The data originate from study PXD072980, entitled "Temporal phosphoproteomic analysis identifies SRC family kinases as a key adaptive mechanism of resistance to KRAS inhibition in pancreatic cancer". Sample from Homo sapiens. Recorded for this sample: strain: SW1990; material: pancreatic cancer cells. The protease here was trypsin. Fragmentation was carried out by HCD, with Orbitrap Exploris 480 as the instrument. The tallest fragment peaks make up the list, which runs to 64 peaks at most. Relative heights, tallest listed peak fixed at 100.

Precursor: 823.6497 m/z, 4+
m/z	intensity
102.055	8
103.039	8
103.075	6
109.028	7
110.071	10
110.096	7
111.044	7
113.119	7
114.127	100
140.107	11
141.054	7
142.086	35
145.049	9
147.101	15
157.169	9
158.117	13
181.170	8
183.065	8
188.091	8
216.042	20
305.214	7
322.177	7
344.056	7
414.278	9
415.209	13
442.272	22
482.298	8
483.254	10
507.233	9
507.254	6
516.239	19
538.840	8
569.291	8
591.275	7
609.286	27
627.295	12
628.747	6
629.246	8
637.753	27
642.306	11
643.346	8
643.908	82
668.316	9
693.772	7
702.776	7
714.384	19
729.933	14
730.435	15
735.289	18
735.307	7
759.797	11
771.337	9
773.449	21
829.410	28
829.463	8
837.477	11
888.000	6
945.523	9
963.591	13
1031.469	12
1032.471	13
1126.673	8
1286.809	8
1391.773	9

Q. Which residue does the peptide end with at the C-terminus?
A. R, arginine.

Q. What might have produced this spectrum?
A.
  [+304.2071]-HGSGADSDY[+79.9663]ENTQSGDPLLGLEGK[+304.2071]R (confidence 99%)

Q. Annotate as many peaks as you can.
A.
102.055  E immonium
110.071  H immonium
216.042  Y(ph) immonium
305.214  whole tag
322.177  b4++
414.278  a1+
415.209  b6++
442.272  b1+
482.298  y6++
507.233  b8-H2O++
516.239  b8++
538.840  y7++
628.747  b9-H2O++
629.246  b9-H2O++ isotope
637.753  b9++
643.346  b4+
643.908  y9++
714.384  b5+
729.933  y11++
730.435  y11++ isotope
773.449  y12++
829.410  b6+
837.477  y13++
888.000  y14++
963.591  y6+
1031.469  b8+
1032.471  b8+ isotope
1286.809  y9+

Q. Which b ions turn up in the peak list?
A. b1, b4, b5, b6, b8 and b9.

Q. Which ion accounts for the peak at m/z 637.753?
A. m/z 637.753 is b9++: the first 9 residues (HGSGADSDY), charge 2+.